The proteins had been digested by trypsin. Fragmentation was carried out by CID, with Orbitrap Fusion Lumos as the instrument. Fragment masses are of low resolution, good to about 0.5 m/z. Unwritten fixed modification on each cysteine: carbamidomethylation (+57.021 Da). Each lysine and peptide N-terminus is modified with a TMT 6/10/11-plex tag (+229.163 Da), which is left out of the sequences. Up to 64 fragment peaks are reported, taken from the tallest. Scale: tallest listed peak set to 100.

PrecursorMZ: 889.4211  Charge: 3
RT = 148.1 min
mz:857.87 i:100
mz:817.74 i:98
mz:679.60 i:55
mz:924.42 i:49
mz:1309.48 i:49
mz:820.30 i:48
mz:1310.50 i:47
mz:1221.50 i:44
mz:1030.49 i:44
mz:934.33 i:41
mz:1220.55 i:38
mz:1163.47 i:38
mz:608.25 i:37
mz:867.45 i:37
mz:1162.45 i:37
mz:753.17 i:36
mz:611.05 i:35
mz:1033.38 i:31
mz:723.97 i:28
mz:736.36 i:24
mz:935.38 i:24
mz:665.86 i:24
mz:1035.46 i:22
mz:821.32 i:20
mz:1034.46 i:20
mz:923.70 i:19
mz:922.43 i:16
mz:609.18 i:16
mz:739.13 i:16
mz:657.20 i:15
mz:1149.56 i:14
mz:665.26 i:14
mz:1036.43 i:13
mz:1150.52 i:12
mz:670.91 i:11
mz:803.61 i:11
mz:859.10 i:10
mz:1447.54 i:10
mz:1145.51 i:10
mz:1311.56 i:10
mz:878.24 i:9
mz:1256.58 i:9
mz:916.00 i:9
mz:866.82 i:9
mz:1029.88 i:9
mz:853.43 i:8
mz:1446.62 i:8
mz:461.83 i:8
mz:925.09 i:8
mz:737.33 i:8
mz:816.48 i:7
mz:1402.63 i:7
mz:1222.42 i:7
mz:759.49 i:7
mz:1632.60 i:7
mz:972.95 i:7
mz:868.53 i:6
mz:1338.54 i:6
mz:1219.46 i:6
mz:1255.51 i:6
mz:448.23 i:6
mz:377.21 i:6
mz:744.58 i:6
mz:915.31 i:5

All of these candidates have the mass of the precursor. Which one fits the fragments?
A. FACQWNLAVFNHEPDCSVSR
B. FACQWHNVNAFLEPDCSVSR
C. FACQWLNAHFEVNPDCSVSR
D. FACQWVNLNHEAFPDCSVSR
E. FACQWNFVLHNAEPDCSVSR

Option C. Count of matched b and y ions: 17 for A, 11 for B, 25 for C, 10 for D and 12 for E.

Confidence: 99%
Annotation: b12-H2O^2+ (857.87); b11^2+ (817.74); b9^2+ (679.60); b13^2+ (924.42); y11 (1309.48); y7 (820.30); y11 13C (1310.50); y8 (934.33); b8 (1220.55); y5 or b3 (608.25); y10 (1162.45); b10^2+ (753.17); y9 (1033.38); y12^2+ (723.97); b4 (736.36); y8 13C (935.38); b6 (1035.46); y7 13C (821.32); y9 13C (1034.46); b5 (922.43); b7 (1149.56); b6 13C (1036.43); b7 13C (1150.52); y19^2+ (1145.51); b12^2+ (866.82); y17^2+ or b15^2+ (1029.88); y12 (1446.62); b5^2+ (461.83); b4 13C (737.33); y14^2+ (816.48); y13^2+ (759.49); b14^2+ (972.95); b1 (377.21)